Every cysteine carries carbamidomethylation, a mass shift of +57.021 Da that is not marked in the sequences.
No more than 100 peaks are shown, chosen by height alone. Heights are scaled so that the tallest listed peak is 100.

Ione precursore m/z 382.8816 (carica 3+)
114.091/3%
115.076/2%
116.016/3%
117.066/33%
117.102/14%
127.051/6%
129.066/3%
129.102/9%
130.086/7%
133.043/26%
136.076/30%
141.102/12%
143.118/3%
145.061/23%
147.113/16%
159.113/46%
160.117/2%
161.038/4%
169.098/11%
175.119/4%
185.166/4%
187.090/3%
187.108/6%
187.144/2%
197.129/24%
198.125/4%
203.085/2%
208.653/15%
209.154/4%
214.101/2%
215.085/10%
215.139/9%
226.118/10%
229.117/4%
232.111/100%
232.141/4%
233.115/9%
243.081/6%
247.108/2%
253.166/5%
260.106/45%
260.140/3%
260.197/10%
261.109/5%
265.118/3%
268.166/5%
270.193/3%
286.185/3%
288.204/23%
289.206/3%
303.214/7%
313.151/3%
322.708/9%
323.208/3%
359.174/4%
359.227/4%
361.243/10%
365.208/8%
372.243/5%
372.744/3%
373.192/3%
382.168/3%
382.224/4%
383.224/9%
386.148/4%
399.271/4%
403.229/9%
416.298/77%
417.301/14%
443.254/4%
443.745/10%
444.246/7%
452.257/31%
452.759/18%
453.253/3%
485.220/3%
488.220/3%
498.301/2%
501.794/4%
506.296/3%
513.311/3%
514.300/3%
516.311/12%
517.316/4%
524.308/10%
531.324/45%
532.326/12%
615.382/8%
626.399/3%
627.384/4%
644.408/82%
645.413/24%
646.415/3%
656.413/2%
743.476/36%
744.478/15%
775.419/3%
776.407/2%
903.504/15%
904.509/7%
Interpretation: GSVCVLDLRK
Certainty: firm
Alternatives: nothing close
PTMs: only the fixed ones | Formula: C48H87N15O15S | Theoretical neutral mass: 1145.6227 Da | Precursor error: +0.3 ppm | Intensity explained: 74% | Backbone bonds with an ion: 8 of 9 | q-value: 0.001 | Peptide ends: one end was not made by the enzyme
Fragment assignments: y1 at 147.113, y2 at 303.214, y3 at 416.298, y3 2+ at 208.653, y4 at 531.324, y5 at 644.408, y5 2+ at 322.708, y6 at 743.476, y6 2+ at 372.243, y7 at 903.504, y7 2+ at 452.257, y8 2+ at 501.794, b2 at 145.061, y1-H2O at 129.102, y1-NH3 at 130.086, y2-NH3 at 286.185, y3-NH3 at 399.271, y4-H2O at 513.311, y4-NH3 at 514.300, y5-H2O at 626.399, y5-NH3 at 627.384, y7-H2O 2+ at 443.254, y7-NH3 2+ at 443.745, b2-H2O at 127.051, b3-H2O at 226.118, b4-H2O at 386.148, b5-H2O at 485.220, a2 at 117.066, int SV-CO at 159.113, int SV-H2O at 169.098, int SV at 187.108, int LD at 229.117, int VC-CO at 232.111, int VC at 260.106, int LR at 270.193, int VCV at 359.174, int CVL at 373.192, int CVLD at 488.220, int LDLR at 498.301, immonium C(cam) at 133.043, int SV-CO M+1 at 160.117, y3 2+ M+1 at 209.154, int VC-CO M+1 at 233.115, int VC M+1 at 261.109, y5 2+ M+1 at 323.208, y6 2+ M+1 at 372.744, y3 M+1 at 417.301, y7-NH3 2+ M+1 at 444.246, y7 2+ M+1 at 452.759, y4 M+1 at 532.326, y5 M+1 at 645.413, y5 M+2 at 646.415, y6 M+1 at 744.478, y7 M+1 at 904.509

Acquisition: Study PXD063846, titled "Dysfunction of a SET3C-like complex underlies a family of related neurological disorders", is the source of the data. Material from Mus musculus was analysed. Sample details: strain: Flp-In T-REx 293; material: cells; genotype: TBLR1 knockout; treatment: bait: wild-type TBLR1-mCherry. Proteolysis was carried out with trypsin. The spectra were recorded with HCD fragmentation.